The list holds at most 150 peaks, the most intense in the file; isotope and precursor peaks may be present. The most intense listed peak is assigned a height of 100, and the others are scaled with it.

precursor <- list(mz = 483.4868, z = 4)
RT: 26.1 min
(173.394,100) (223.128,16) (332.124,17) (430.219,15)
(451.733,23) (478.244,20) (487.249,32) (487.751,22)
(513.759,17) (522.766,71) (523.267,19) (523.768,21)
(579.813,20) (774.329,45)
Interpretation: AKGSADDELAAFDRAEHK
Probability: 0.60
Alternatives: anything else, 0.40
Observed mass: 1929.918 Da
Assigned peaks: 451.733: y7²⁺; 478.244: y8-H2O²⁺; 487.249: y8²⁺; 487.751: y8²⁺ iso1; 513.759: y9-H2O²⁺; 522.766: y9²⁺; 523.267: y9²⁺ iso1; 523.768: y9²⁺ iso2; 774.329: b8

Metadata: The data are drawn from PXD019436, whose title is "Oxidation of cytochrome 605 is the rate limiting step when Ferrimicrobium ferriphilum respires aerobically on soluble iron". Sample: Ferrimicrobium acidiphilum DSM 19497. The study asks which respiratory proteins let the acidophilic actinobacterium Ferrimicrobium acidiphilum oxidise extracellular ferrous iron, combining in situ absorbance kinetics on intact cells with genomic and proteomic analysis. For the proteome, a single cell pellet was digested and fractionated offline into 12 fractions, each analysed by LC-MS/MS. Sample details: run type: fraction series; strain: DSM 19497; material: cells; fraction: basic reverse phase fraction 03. The proteins had been digested by trypsin. Precursors were fragmented using HCD; instrument: Orbitrap Fusion.